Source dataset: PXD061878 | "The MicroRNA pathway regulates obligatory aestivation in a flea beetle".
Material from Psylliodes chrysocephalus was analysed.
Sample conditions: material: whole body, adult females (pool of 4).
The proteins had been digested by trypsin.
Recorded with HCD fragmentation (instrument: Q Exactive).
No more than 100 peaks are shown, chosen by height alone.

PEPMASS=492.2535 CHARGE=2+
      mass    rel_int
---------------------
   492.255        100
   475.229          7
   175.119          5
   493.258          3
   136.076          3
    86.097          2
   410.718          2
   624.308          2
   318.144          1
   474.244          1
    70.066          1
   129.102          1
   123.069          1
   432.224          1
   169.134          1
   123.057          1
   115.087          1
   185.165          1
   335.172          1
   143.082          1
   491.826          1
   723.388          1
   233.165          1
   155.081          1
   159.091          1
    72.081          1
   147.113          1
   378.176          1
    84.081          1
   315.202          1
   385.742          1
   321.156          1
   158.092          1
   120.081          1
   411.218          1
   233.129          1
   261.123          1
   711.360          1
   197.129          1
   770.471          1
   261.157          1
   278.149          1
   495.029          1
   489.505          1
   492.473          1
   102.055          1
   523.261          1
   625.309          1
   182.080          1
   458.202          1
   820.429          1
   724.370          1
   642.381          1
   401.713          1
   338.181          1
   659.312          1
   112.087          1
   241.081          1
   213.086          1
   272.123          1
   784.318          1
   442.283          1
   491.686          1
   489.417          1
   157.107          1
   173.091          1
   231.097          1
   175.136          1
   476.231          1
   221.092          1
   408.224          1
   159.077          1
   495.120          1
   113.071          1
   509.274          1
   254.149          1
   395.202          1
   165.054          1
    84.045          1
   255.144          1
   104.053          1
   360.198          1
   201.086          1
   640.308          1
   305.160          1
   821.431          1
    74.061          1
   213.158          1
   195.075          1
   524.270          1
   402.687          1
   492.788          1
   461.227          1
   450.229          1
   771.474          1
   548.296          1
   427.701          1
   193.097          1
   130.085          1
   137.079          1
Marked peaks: y1 +R (175.119); y4 +YNA (523.261); y7 +PVT (820.429); y7^2 (410.718); b2 +YP (261.123); b5 +VTY (624.308); y1-H2O (157.107); y1-NH3 (158.092); y7-H2O^2 (401.713); a2 (233.129); P immonium (70.066); V immonium (72.081); T immonium (74.061); R-NH3 immonium (112.087); Y immonium (136.076); Y immonium isotope (137.079); y7^2 isotope (411.218); b5 isotope (625.309); y7 isotope (821.431)
Putative peptide: YPVTYNAR, very strong
Formula: C45H66N12O13
Intensity explained: 11%
Source protein: Uncharacterized protein (PSYICH_LOCUS1663, A0A9P0CHA4)
Location: 40-47
Precursor neutral mass: 982.492 Da